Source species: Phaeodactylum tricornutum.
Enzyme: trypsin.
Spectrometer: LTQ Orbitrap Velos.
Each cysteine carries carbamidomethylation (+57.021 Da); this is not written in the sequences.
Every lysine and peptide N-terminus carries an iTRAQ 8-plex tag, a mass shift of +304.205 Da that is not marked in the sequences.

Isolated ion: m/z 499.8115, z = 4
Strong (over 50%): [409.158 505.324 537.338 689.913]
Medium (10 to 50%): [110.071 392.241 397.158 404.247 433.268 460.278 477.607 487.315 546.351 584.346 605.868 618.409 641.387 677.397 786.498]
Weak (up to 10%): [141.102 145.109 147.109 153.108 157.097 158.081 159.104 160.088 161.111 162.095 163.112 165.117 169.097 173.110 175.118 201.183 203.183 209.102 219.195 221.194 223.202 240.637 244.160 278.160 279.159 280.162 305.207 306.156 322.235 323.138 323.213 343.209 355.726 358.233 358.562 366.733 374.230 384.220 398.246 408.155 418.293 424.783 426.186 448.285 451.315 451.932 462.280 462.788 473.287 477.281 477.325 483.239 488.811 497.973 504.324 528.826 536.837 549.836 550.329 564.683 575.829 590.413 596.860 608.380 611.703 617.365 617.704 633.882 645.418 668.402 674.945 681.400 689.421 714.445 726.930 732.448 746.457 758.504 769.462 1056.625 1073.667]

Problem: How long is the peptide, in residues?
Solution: 12 residues in total.

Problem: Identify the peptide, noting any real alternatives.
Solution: SLIPAHPQKLQR
Confidence in the match: almost certain

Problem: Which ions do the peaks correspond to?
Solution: imm H (110.07) | int PA-CO (141.10) | int PA (169.10) | y1 (175.12) | int AH (209.10) | int PAH (306.16) | y6^3 (358.56) | b1 (392.24) | y3-H2O (398.25) | y7^3 (404.25) | y4^2 (424.78) | y9^3 (460.28) | b6^2 (462.28) | a2 (477.33) | b2-H2O (487.32) | y5^2 (488.81) | y10^3 (497.97) | b2 (505.32) | y6-NH3^2 (528.83) | y6^2 (537.34) | a3 (590.41) | y7^2 (605.87) | b3 (618.41) | y8^2 (641.39) | y9-NH3^2 (681.40) | y9^2 (689.91) | y10^2 (746.46) | a5 (758.50) | b5 (786.50) | y6 (1073.67)